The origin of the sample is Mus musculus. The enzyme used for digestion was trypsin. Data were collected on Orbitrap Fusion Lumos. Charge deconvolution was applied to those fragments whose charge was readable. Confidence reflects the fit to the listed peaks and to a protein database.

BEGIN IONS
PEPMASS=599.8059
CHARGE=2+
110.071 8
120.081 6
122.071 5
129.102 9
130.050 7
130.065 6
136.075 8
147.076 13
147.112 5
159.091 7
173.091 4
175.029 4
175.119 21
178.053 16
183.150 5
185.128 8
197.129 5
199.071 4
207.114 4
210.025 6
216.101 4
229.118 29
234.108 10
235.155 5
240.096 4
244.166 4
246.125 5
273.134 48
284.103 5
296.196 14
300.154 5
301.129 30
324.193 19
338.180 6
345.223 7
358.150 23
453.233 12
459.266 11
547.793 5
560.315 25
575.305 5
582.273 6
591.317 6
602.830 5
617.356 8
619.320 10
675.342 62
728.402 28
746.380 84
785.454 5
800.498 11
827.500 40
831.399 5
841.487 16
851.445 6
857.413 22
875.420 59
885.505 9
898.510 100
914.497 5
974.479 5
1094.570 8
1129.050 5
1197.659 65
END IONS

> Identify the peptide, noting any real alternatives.
1) [-17.0265]-QLVEADTNGLR - 0.99

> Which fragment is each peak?
y7: 746.38
y6: 675.34
y8: 875.42
y5: 560.32
y8-H2O: 857.41
y1: 175.12
b3: 324.19
a3: 296.20
b4: 453.23
y4: 459.27
y3: 345.22
y9: 974.48
a2: 197.13
internal-VEA: 300.15
b2-H2O: 207.11